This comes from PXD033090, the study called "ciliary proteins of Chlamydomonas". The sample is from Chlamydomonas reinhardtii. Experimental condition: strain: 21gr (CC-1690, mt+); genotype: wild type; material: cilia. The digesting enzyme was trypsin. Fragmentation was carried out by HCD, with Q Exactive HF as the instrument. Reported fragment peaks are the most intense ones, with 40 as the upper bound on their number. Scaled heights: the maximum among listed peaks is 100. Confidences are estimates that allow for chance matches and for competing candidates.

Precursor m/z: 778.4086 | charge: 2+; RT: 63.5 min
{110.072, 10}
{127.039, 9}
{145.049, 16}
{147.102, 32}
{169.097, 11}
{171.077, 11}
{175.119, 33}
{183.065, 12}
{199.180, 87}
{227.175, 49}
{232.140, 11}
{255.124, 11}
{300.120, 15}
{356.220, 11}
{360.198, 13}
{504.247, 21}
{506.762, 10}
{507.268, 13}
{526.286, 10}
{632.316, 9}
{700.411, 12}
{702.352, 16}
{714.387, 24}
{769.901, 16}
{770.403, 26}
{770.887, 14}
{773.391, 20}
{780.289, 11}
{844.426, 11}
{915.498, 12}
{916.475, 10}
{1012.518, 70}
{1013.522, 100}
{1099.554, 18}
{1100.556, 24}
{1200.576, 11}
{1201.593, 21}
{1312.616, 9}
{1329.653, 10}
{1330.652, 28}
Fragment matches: 169.10 PA internal; 175.12 y1; 199.18 a2; 227.18 b2; 356.22 b3; 360.20 y3; 506.76 y11++; 526.29 b5-H2O; 702.35 y7; 769.90 parent-NH3++; 770.40 parent-NH3++ isotope; 773.39 y8; 844.43 y9; 1012.52 y11; 1099.55 y12; 1100.56 y12 isotope; 1312.62 y14-NH3
Match: LIETSPAAAAAAEANR
Assignment confidence: 99%
Calculated monoisotopic mass: 1554.8002 Da | Explained intensity: 51% | Backbone bonds with an ion: 9 of 15 | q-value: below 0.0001 | From protein: EF-hand domain-containing protein (CHLRE_16g678350v5, A0A2K3CV82) | Residues: 291-306 | Precursor neutral mass: 1554.803 Da | Order not shown by the fragments: P6-A7, A10-E13, A14-N15